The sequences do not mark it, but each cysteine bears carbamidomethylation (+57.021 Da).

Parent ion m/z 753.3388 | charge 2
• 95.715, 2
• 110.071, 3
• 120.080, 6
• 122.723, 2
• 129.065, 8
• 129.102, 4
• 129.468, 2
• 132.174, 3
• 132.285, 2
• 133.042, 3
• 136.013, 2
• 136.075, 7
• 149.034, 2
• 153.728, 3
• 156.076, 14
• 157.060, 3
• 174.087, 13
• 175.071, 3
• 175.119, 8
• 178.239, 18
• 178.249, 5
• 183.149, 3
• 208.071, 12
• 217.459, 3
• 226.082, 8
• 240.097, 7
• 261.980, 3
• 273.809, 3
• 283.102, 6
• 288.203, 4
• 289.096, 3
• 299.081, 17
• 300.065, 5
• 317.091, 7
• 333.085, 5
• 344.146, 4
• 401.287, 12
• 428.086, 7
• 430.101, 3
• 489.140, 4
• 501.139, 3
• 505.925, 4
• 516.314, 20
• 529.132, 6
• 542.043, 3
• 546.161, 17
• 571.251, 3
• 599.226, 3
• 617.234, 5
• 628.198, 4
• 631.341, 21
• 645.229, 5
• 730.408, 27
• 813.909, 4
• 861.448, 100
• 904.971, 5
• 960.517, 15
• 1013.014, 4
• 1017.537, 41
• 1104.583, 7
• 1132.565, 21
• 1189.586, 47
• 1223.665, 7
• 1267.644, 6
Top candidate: [Acetyl]-NCGDGVMVDDIIR
Match probability: 85%
PTMs: acetylation on the N-terminus
Chemical formula: C60H100N18O23S2
Calculated monoisotopic mass: 1504.6650 Da
Error: -1.3 ppm
Explained intensity: 68%
Cleavages seen: 12 of 12
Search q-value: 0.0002
From protein: Formate acetyltransferase (pflB, A0A2D3LN74)
Residues: 199-211
Species: Prevotella intermedia
Observed mass: 1504.663 Da
Annotation: 129.065 = a1; 133.042 = Imm-C(cam); 157.060 = b1; 175.119 = y1; 288.203 = y2; 289.096 = a2; 299.081 = b2-18; 300.065 = b2-17; 317.091 = b2; 333.085 = internal CGD; 344.146 = internal DDI; 401.287 = y3; 489.140 = b4; 516.314 = y4; 529.132 = b5-17; 546.161 = b5; 617.234 = a6; 628.198 = b6-17; 631.341 = y5; 645.229 = b6; 730.408 = y6; 861.448 = y7; 960.517 = y8; 1017.537 = y9; 1132.565 = y10; 1189.586 = y11

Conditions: Biological source: Prevotella intermedia ATCC 25611 = DSM 20706. Sample details: strain: ATCC 25611; medium: brain-heart infusion and tryptic soy broth with hemin, vitamin K and cysteine; time: 24 h growth. The digest was prepared with trypsin. Run on Orbitrap Fusion Lumos, fragmented with HCD.